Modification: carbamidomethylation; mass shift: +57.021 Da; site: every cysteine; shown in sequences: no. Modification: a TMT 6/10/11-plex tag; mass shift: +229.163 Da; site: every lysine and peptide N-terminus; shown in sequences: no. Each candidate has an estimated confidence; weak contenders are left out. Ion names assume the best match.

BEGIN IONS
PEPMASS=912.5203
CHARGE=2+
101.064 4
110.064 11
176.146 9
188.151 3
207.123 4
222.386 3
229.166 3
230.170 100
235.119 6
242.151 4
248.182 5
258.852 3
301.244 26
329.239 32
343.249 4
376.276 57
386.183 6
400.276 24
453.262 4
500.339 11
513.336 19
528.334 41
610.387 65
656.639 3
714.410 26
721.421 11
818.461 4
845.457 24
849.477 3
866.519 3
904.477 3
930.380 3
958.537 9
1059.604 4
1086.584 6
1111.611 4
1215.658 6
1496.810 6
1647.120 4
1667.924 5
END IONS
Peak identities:
376.276,y1 +K
513.336,y2 +H
610.387,y3 +P
329.239,b1 +V
400.276,b2 +A
528.334,b3 +Q
714.410,b4 +W
845.457,b5 +M
958.537,b6 +I
1086.584,b7 +Q
721.421,y4-NH3
849.477,y5-NH3
301.244,a1
500.339,a3
207.123,int(PH-CO)
235.119,int(PH)
242.151,int(IQ)
386.183,int(AQW)
230.170,whole tag
First choice: VAQWMIQQPHK, very high, 99%
Formula: C78[13C]8H136N20[15N]2O19S
Monoisotopic mass: 1823.0282 Da
Protein: Adenosine kinase (ADK, P55263)
Position in protein: 89-99
Organism: Homo sapiens
Residues whose order the peaks leave open: none

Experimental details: The sample was taken from Homo sapiens. Conditions of this sample: material: secretome (cell culture supernatant). The digest was prepared with trypsin. Instrument: Q Exactive.